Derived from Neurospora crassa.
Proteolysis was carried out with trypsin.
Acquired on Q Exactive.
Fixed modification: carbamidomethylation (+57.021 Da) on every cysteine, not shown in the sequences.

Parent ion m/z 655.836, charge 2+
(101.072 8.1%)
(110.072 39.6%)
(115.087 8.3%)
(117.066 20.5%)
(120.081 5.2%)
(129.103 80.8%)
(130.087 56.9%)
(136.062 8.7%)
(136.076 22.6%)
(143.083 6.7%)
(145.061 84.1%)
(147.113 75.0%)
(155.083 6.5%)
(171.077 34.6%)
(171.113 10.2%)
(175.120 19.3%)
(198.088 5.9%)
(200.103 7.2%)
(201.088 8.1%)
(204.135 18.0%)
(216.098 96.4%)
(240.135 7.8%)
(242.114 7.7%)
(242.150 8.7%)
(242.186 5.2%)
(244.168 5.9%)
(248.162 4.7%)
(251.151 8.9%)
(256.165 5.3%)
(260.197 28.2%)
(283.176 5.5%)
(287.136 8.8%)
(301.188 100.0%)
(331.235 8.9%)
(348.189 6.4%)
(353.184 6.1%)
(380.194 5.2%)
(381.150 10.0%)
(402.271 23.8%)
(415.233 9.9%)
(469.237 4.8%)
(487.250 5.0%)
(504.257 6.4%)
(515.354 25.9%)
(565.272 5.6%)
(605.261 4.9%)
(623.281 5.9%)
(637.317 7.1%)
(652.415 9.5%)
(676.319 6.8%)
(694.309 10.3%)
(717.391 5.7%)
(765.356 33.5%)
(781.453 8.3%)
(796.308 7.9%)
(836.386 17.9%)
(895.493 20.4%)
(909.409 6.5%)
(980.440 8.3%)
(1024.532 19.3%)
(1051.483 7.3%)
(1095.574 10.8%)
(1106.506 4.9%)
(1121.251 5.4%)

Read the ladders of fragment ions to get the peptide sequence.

The precursor's neutral mass is 1309.657 Da, given m/z 655.836 and charge 2+.

The y series goes from the C-terminus, and its starting value is water plus a proton (19.018):
y1 147.113: +128.095 = K
y2 260.197: +113.084 = L/I
y3 331.235: +71.038 = A
y4 402.271: +71.036 = A
y5 515.354: +113.083 = L/I
y6 652.415: +137.061 = H
y7 781.453: +129.038 = E
y8 895.493: +114.040 = N
y9 1024.532: +129.039 = E
y10 1095.574: +71.042 = A
From the last y ion to the intact peptide (MH+): 215.09 = a gap that fits N + T, or Q + S (order open)

Take a proton (1.007) as the start and read the b series from the N-terminus:
b2 145.061: +144.054 = a gap that fits G + S (order open)
b3 216.098: +71.037 = A
b4 287.136: +71.038 = A
b 796.308: +509.172 = an open gap
b 909.409: +113.101 = L/I
b 980.440: +71.031 = A
b 1051.483: +71.043 = A
Delta (MH+ - H2O - last b): 241.17 = a gap that fits K + L/I (order open)

These steps get as far as (144.054 Da)AAENEHLAALK, leaving the gaps open. Any L could be I.

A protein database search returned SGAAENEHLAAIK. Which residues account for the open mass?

SG accounts for the 144.054 gap (calc. 144.053).
Its calculated mass is 1309.663 Da, and the precursor gives 1309.657.

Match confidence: confident, 99%
Identified fragments:
Imm-H	110.072
int. AA-CO	115.087
a2	117.066
y1-H2O	129.103
y1-NH3	130.087
int. AA	143.083
b2	145.061
y1	147.113
b3-H2O	198.088
int. GAA	200.103
int. AE	201.088
b3	216.098
y2-H2O	242.186
int. HL	251.151
int. LAA	256.165
y2	260.197
b4	287.136
y3	331.235
int. EHL	380.194
int. NEH	381.150
y4	402.271
y9-NH3^2	504.257
y5	515.354
y6	652.415
y7	781.453
b8	796.308
y8	895.493
b9	909.409
b10	980.440
y9	1024.532
b11	1051.483
y10	1095.574